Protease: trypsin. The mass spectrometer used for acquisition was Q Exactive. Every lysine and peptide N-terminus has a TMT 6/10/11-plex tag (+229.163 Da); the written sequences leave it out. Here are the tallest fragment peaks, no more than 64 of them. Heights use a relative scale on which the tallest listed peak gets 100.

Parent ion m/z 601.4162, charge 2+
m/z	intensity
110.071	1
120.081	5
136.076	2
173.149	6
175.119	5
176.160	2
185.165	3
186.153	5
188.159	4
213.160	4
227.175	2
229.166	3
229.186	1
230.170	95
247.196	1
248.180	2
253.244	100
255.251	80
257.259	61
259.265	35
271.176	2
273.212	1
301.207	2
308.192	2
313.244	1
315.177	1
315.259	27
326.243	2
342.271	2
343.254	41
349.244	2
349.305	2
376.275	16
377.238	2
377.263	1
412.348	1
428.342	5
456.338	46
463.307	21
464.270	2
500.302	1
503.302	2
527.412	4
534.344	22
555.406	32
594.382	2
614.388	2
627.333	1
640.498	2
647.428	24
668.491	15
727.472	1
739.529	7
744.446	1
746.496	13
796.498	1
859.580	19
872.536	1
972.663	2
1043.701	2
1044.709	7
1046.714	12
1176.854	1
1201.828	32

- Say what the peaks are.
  {"y1+": 376.275, "y2+": 463.307, "y3+": 534.344, "y4+": 647.428, "y5+": 746.496, "y6+": 859.580, "b1+": 343.254, "b2+": 456.338, "b3+": 555.406, "b4+": 668.491, "b5+": 739.529, "a1+": 315.259, "a2+": 428.342, "a3+": 527.412, "a4+": 640.498, "prec+": 1201.828, "int(LVL)": 326.243, "tag ion": 230.170}

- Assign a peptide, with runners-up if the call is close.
  ILVLASK
Probability: 0.99